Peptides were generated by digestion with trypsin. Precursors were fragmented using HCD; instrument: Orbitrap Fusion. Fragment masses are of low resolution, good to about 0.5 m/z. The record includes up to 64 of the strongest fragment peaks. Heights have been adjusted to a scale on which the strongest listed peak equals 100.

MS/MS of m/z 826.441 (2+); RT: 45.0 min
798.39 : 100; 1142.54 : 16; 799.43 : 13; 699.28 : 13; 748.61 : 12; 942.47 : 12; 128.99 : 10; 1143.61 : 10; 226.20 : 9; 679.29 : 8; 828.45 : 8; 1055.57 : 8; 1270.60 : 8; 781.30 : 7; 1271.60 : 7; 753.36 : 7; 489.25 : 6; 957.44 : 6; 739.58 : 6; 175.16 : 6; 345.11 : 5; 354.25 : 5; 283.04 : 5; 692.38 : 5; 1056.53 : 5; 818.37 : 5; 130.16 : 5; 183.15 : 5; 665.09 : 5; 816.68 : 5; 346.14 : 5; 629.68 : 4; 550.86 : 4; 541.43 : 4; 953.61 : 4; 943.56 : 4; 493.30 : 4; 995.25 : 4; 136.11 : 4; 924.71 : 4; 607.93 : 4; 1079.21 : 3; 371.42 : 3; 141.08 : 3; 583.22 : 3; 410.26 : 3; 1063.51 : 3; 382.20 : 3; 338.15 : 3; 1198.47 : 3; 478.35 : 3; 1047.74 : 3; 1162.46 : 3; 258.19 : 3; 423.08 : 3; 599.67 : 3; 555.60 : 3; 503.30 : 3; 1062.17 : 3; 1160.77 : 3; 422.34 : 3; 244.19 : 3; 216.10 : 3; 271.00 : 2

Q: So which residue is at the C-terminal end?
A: Arginine, i.e. R.

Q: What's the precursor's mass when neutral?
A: Neutral mass = 2 × (m/z − 1.00728) = 1650.867 Da.

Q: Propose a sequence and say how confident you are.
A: VGPQQSINEPLGSGLR [99%]

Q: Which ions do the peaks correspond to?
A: {"y11": 1142.54, "y7": 699.28, "y14^2+": 748.61, "y9": 942.47, "a2": 128.99, "y11 isotope": 1143.61, "a3": 226.20, "y8": 828.45, "y10": 1055.57, "y12": 1270.60, "y12 isotope": 1271.60, "y5": 489.25, "y1": 175.16, "y3": 345.11, "a4": 354.25, "b7-H2O": 692.38, "y10 isotope": 1056.53, "y9 isotope": 943.56, "b5-NH3": 493.30, "b4": 382.20}

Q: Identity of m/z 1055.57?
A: m/z 1055.57: y10, the last 10 residues (INEPLGSGLR), charge 1+.

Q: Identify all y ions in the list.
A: y1, y3, y5, y7, y8, y9, y10, y11, y12 and y14.

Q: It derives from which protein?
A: Ras-related protein Rab-2B (rab2b.L, A0A974E232), residues 187 to 202.